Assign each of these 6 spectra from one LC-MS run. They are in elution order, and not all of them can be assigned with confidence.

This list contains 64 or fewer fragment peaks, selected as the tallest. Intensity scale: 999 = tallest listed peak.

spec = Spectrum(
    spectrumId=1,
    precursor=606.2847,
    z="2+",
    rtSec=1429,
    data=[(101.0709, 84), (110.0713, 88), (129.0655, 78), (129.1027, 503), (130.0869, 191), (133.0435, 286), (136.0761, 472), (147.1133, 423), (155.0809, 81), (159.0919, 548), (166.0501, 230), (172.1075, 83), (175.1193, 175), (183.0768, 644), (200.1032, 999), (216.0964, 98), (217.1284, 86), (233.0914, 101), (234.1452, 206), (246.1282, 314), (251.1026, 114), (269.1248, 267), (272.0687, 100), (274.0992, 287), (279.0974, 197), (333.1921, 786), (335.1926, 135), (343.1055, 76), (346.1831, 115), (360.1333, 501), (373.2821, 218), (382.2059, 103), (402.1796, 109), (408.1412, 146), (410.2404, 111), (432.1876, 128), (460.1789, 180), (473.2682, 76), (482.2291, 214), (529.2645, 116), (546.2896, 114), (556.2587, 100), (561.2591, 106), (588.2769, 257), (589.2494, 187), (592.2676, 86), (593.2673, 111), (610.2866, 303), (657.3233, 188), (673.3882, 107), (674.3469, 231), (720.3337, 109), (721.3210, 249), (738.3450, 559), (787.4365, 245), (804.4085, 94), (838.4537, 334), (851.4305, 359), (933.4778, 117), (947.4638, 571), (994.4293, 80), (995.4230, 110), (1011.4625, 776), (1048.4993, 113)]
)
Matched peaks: 147.1133: y1 +K | 234.1452: y2 +S | 335.1926: y3 +T | 482.2291: y4 +M[+15.9949] | 610.2866: y5 +Q | 738.3450: y6 +Q | 851.4305: y7 +I | 1011.4625: y8 +C[+57.0215] | 200.1032: b2 +AQ | 360.1333: b3 +C[+57.0215] | 129.1027: y1-H2O | 130.0869: y1-NH3 | 546.2896: y5-CH4SO | 674.3469: y6-CH4SO | 720.3337: y6-H2O | 721.3210: y6-NH3 | 787.4365: y7-CH4SO | 947.4638: y8-CH4SO | 994.4293: y8-NH3 | 561.2591: y9-H2O++ | 183.0768: b2-NH3 | 343.1055: b3-NH3 | 172.1075: a2 | 402.1796: internal QC[+57.0215]I | 101.0709: imm(Q) | 133.0435: imm(C(cam))
Match: AQC[+57.0215]IQQM[+15.9949]TSK as its M+1 isotope
Match probability: 99%
Alternatives: none close
Modifications: carbamidomethylation on C3 and oxidation on M7; Calculated mass: 1209.5482 Da; Order not fixed by the main ion series: A1-Q2

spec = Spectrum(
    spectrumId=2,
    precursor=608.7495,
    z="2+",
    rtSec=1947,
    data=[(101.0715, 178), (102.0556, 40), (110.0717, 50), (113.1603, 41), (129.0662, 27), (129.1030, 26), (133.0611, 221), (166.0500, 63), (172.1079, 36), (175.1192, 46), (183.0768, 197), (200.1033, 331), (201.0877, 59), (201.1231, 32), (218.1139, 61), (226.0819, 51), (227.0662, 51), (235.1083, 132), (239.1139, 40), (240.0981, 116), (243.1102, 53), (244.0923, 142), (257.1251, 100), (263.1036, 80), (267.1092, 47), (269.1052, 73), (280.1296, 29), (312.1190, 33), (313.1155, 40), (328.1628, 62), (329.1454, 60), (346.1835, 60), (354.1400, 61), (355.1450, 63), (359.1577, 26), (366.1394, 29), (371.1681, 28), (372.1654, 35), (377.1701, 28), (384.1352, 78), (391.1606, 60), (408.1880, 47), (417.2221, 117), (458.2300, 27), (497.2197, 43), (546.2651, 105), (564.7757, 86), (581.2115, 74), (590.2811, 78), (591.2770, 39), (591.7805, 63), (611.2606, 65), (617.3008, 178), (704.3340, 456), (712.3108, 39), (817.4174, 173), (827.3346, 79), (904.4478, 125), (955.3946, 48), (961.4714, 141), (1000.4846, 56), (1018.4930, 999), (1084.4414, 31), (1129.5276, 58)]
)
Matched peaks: 133.0611: y1 +N | 269.1052: b2 +MH | 384.1352: b3 +D | 497.2197: b4 +L | 611.2606: b5 +N | 712.3108: b6 +T | 827.3346: b7 +D | 955.3946: b8 +Q | 1084.4414: b9 +E | 244.0923: y2-H2O | 101.0715: imm(Q) | 102.0556: imm(E) | 110.0717: imm(H)
Match: MHDLNTDQEN
Match probability: 90%
Alternatives: none close
Modifications: none; Calculated mass: 1215.4826 Da; Precursor mass error: +1.5 ppm; Order not fixed by the main ion series: M1-H2

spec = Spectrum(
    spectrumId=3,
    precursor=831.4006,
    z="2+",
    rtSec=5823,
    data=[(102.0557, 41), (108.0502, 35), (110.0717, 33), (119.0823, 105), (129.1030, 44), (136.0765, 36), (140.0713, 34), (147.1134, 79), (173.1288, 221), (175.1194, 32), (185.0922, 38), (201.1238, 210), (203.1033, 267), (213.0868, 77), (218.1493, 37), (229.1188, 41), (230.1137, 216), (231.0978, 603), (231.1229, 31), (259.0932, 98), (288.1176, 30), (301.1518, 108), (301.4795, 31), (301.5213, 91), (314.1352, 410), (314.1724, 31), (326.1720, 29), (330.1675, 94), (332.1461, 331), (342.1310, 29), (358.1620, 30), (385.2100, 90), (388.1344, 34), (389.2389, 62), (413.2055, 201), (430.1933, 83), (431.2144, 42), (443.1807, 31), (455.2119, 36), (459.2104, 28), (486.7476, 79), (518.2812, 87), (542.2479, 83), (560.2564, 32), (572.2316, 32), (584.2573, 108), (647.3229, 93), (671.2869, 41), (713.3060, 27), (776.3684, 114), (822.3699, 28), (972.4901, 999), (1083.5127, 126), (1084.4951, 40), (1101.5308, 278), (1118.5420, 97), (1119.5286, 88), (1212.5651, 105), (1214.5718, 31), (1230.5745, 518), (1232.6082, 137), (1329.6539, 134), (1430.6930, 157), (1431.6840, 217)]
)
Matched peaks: 147.1134: y1 +K | 1119.5286: y10 | 560.2564: y10++ | 1232.6082: y11 +I | 230.1137: b2 +TQ | 301.1518: b3 +A | 430.1933: b4 +E | 1214.5718: b11 | 129.1030: y1-H2O | 431.2144: y4-NH3 | 213.0868: b2-NH3 | 102.0557: imm(E)
Match: TQAEIN[+0.9840]QEAEVDVSK
Match probability: 25%
Alternatives: TQAEINQ[+0.9840]EAEVDVSK (confidence 5%)

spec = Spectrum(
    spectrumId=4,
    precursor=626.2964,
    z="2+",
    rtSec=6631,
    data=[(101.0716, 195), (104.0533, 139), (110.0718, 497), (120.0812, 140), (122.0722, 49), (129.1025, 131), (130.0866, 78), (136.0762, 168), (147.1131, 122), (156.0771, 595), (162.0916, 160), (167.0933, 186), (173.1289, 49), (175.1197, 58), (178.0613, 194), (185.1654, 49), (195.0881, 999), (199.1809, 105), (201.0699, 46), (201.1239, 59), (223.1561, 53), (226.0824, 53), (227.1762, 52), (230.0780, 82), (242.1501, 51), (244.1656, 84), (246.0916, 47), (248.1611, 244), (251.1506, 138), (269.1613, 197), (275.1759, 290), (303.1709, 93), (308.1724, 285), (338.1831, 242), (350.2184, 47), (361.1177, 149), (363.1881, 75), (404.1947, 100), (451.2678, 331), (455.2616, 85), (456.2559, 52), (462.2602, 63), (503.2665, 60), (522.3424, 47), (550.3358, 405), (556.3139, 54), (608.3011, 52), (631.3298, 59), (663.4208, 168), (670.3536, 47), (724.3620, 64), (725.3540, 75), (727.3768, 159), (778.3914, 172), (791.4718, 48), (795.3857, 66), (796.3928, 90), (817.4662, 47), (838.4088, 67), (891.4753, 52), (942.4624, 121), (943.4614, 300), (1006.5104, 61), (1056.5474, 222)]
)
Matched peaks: 147.1131: y1 +K | 244.1656: y2 +P | 404.1947: y3 +C[+57.0215] | 503.2665: y4 +V | 631.3298: y5 +Q | 778.3914: y6 +F | 891.4753: y7 +L | 1006.5104: y8 +D | 246.0916: b2 +MN | 361.1177: b3 +D | 129.1025: y1-H2O | 130.0866: y1-NH3 | 101.0716: imm(Q) | 104.0533: imm(M) | 120.0812: imm(F)
Match: MNDLFQVC[+57.0215]PK
Match probability: 90%
Alternatives: none close
Modifications: carbamidomethylation on C8; Calculated mass: 1250.5788 Da; Precursor mass error: -0.4 ppm; Order not fixed by the main ion series: M1-N2

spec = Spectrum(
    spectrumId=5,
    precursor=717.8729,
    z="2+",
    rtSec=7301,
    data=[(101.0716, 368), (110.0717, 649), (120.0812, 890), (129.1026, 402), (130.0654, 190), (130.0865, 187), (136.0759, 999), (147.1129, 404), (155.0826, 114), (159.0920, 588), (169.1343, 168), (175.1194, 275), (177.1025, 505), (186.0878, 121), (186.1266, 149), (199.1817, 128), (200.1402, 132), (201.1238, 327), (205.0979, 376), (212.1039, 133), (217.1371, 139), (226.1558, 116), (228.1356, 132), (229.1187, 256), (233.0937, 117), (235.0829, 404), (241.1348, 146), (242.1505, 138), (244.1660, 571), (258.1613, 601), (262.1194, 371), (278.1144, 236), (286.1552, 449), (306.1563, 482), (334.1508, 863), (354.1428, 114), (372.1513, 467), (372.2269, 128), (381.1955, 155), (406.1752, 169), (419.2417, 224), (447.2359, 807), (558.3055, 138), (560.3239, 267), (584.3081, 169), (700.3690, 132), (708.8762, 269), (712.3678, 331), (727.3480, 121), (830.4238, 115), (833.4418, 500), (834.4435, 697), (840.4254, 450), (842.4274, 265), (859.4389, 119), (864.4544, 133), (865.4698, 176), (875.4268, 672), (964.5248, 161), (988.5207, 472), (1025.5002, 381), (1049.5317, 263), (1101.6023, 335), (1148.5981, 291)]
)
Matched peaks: 147.1129: y1 +K | 244.1660: y2 +P | 372.2269: y4 +GA | 558.3055: y5 +W | 875.4268: y8 +STE | 988.5207: y9 +I | 1101.6023: y10 +L | 235.0829: b2 +HN[-17.0265] | 334.1508: b3 +V | 447.2359: b4 +L | 560.3239: b5 +I | 129.1026: y1-H2O | 130.0865: y1-NH3 | 226.1558: y2-H2O | 859.4389: b8-H2O | 306.1563: a3 | 419.2417: a4 | 708.8762: precursor-H2O++ | 110.0717: imm(H) | 159.0920: imm(W)
Match: HN[-17.0265]VLISTEWGAPK
Match probability: 75%
Alternatives: none close

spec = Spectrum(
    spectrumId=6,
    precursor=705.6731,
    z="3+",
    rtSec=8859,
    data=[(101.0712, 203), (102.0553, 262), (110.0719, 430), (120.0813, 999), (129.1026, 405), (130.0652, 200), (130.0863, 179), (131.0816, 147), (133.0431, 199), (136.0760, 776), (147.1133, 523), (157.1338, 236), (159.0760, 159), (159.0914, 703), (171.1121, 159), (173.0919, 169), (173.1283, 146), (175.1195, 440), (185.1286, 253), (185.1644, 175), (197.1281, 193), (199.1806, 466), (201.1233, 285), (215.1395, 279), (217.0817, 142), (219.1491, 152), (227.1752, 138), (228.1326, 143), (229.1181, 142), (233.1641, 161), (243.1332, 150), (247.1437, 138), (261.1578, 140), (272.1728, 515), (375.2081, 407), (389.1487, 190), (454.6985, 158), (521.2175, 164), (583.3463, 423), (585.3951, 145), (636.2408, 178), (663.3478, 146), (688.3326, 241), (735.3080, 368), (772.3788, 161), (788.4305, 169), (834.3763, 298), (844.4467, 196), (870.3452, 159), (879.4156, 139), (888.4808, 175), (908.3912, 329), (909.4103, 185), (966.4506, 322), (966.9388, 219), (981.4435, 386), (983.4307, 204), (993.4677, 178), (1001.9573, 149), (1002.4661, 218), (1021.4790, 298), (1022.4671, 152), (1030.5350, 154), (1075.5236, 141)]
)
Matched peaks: 147.1133: y1 +K | 375.2081: y3 +PM | 1030.5350: y8 | 228.1326: b2 +IN | 870.3452: b7 | 983.4307: b8 +I | 129.1026: y1-H2O | 130.0863: y1-NH3 | 101.0712: imm(Q) | 102.0553: imm(E) | 110.0719: imm(H) | 133.0431: imm(C(cam)) | 159.0914: imm(W)
Match: INDHTC[+57.0215]EITWEVLQPMK as its M+1 isotope
Match probability: 85%
Alternatives: none close
Modifications: carbamidomethylation on C6; Calculated mass: 2112.9972 Da; Order not fixed by the main ion series: I1-N2, D3-E7, W10-Q14, P15-M16

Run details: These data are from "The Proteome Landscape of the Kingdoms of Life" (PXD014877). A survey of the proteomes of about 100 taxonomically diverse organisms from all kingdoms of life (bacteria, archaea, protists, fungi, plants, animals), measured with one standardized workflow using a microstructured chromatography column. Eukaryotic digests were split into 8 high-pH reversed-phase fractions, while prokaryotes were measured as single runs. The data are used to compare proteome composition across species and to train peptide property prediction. Experimental condition: organism: Gallus gallus; fraction: high-pH fraction 7. Proteins were digested with trypsin. These are HCD spectra acquired on Q Exactive.